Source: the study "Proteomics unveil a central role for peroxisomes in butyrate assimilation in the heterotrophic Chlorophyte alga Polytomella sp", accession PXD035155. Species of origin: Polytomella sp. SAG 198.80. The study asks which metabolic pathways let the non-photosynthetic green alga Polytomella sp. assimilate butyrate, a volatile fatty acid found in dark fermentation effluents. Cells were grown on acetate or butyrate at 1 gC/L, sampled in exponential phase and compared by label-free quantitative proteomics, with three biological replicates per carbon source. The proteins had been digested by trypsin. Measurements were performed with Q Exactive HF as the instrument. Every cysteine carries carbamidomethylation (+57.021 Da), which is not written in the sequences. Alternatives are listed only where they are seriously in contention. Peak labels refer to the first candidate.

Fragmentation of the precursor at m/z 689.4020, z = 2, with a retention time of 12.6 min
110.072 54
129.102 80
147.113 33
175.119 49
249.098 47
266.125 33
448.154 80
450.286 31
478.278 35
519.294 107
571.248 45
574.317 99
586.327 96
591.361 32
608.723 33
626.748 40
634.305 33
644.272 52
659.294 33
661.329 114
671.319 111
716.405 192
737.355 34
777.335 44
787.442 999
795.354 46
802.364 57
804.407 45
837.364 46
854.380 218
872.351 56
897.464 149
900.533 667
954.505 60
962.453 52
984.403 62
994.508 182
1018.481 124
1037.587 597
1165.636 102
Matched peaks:
y1	175.119
y6	716.405
y7	787.442
y8	900.533
y9	1037.587
y9 2+	519.294
y10	1165.636
b4	478.278
b5	591.361
y10-H2O 2+	574.317
int. QH	266.125
immonium H	110.072
Best candidate: LVQHIASQNVIR [99%]
Formula: C60H104N20O17
Precursor error: +0.4 ppm
Explained intensity: 60%
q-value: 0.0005
Protein match: RCC1-like domain-containing protein (PPAR00522_LOCUS13999, A0A7S0V757)
Stretches of unproven order: L1-V2, S7-I11